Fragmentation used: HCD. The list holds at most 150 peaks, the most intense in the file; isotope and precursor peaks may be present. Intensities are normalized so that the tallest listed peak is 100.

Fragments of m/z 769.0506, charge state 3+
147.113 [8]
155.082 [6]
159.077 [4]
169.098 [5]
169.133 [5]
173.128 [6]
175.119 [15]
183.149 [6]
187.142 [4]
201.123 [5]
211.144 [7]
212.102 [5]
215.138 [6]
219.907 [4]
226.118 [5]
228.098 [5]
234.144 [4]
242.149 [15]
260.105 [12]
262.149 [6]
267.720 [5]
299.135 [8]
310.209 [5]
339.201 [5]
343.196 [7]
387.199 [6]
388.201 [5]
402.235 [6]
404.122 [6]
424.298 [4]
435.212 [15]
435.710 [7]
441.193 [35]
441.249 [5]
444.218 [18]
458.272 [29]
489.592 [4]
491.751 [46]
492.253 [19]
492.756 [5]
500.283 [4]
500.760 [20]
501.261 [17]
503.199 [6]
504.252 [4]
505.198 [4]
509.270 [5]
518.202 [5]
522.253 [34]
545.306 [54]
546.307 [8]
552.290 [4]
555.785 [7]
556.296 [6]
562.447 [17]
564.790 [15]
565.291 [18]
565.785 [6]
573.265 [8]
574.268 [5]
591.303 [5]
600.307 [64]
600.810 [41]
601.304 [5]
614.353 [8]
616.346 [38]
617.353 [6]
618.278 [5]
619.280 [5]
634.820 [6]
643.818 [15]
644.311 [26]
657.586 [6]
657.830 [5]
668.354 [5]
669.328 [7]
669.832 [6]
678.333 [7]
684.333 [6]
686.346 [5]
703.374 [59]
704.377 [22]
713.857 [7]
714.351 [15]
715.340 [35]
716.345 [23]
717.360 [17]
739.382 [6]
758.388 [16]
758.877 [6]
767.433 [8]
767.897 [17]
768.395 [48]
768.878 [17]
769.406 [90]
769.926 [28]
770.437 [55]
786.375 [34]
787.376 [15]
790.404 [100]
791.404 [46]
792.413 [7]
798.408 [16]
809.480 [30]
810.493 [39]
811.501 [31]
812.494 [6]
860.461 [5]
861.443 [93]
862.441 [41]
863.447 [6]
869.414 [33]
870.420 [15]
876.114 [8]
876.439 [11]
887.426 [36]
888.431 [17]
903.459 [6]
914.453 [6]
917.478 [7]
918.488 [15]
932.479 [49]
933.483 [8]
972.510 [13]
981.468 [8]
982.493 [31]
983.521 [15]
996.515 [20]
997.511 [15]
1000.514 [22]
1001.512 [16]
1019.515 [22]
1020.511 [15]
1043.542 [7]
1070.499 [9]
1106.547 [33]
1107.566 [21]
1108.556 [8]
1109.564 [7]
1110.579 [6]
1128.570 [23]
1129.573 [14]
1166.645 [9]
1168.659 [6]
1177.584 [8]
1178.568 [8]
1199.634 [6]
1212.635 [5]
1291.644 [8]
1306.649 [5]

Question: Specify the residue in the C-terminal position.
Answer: Arginine (R).

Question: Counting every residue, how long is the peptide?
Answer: The peptide is 25 residues long.

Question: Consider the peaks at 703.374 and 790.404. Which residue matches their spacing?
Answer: The gap amounts to 87.030; the matching residue is serine (S) at residue mass 87.032.

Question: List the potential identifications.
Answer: PAGPSYAAATLQASSAASSASPVSR [0.99]

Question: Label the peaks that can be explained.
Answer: 175.119 -> y1, 262.149 -> y2, 458.272 -> y4, 545.306 -> y5, 616.346 -> y6, 703.374 -> y7, 790.404 -> y8, 861.443 -> y9, 932.479 -> y10, 1019.515 -> y11, 1106.547 -> y12, 1177.584 -> y13, 169.098 -> b2, 226.118 -> b3, 573.265 -> b6, 644.311 -> b7, 715.340 -> b8, 786.375 -> b9, 887.426 -> b10, 1000.514 -> b11, 1128.570 -> b12, 441.249 -> y4-17, 686.346 -> y7-17, 387.199 -> y8-17(2+), 869.414 -> b10-18, 982.493 -> b11-18, 758.388 -> a9, 972.510 -> a11, 155.082 -> internal GP, 159.077 -> internal AS, 215.138 -> internal TL, 242.149 -> internal LQ, 343.196 -> internal TLQ, 546.307 -> y5 M+1, 574.268 -> b6 M+1, 617.353 -> y6 M+1, 704.377 -> y7 M+1, 716.345 -> b8 M+1, 787.376 -> b9 M+1, 791.404 -> y8 M+1, 792.413 -> y8 M+2, 862.441 -> y9 M+1, 863.447 -> y9 M+2, 870.420 -> b10-18 M+1, 888.431 -> b10 M+1, 933.483 -> y10 M+1, 1001.512 -> b11 M+1, 1020.511 -> y11 M+1, 1129.573 -> b12 M+1

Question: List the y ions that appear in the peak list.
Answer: y1, y2, y4, y5, y6, y7, y8, y9, y10, y11, y12 and y13.

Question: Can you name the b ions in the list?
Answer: b2, b3, b6, b7, b8, b9, b10, b11 and b12.

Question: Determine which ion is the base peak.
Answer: The peak at m/z 790.404 is y8: the last 8 residues (SSASPVSR), charge 1+.

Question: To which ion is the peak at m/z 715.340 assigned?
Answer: Assignment for m/z 715.340: b8, i.e. the first 8 residues (PAGPSYAA), charge 1+.